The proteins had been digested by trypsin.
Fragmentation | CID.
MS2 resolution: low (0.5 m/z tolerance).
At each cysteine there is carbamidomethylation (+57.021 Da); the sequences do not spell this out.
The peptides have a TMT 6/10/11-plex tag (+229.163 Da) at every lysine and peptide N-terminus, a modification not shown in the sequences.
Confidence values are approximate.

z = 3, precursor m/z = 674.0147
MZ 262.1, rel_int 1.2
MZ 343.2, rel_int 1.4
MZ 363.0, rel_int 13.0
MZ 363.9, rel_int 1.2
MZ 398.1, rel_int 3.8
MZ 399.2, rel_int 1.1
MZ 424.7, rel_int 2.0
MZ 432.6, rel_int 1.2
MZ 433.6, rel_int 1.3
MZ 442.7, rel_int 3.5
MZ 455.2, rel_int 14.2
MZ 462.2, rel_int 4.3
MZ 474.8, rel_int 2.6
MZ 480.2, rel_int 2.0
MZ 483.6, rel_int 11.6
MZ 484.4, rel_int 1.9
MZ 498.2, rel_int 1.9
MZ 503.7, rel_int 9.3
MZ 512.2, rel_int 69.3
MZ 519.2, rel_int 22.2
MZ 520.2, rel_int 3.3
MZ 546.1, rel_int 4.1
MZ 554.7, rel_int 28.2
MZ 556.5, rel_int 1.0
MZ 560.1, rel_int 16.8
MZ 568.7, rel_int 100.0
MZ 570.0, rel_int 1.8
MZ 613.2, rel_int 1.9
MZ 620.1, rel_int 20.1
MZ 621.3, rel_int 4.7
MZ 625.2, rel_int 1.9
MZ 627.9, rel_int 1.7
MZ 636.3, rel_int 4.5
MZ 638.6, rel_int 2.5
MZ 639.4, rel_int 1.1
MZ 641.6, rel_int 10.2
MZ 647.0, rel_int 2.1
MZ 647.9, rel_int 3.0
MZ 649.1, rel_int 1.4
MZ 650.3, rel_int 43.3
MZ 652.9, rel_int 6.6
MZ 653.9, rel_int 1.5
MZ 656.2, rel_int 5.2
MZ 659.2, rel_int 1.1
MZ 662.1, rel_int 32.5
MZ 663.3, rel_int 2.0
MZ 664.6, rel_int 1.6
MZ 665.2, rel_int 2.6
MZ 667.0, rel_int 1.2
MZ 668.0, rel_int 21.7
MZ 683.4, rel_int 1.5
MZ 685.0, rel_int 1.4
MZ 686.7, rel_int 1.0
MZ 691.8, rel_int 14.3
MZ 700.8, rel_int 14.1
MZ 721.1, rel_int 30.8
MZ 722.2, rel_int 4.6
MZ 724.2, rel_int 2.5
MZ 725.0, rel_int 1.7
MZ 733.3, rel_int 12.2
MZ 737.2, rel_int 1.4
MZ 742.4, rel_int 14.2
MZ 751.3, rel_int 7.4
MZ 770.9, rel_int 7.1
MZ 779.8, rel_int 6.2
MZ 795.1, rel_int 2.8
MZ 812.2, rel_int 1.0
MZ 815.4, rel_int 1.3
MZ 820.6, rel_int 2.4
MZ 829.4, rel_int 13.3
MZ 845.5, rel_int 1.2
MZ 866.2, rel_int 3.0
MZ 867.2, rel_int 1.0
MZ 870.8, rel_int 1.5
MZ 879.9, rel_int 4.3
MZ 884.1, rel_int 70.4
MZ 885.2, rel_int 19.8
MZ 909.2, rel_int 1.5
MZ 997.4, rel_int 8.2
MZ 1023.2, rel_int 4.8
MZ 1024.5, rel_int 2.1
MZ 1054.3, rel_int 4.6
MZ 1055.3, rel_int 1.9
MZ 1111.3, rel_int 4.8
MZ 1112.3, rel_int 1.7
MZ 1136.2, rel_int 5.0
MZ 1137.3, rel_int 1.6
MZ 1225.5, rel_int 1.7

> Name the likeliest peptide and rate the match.
1. IHEDANGGIYTTGVTSR, 99%

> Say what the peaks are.
363.0 y3, 363.9 y3 isotope, 398.1 b5++, 442.7 y8++, 455.2 b6++, 483.6 b7++, 503.7 b8-NH3++ or b8-H2O++, 512.2 b8++, 519.2 y5, 520.2 y5 isotope, 568.7 b9++, 620.1 y6, 621.3 y6 isotope, 641.6 b10-NH3++ or b10-H2O++, 650.3 b10++, 668.0 parent-H2O+++, 691.8 b11-H2O++, 700.8 b11++, 721.1 y7, 722.2 y7 isotope, 724.2 b4, 742.4 b12-H2O++, 751.3 b12++, 779.8 b13++, 795.1 b5, 829.4 b14++, 866.2 y8-H2O, 867.2 y8-H2O isotope, 879.9 b15++, 884.1 y8, 885.2 y8 isotope, 997.4 y9, 1023.2 b8, 1054.3 y10, 1055.3 y10 isotope, 1111.3 y11, 1112.3 y11 isotope, 1136.2 b9, 1137.3 b9 isotope

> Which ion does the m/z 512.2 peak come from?
mz=512.2; ion=b8++; description=the first 8 residues (IHEDANGG), charge 2+

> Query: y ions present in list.
y3, y5, y6, y7, y8, y9, y10 and y11.

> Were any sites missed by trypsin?
Missed cleavages: none.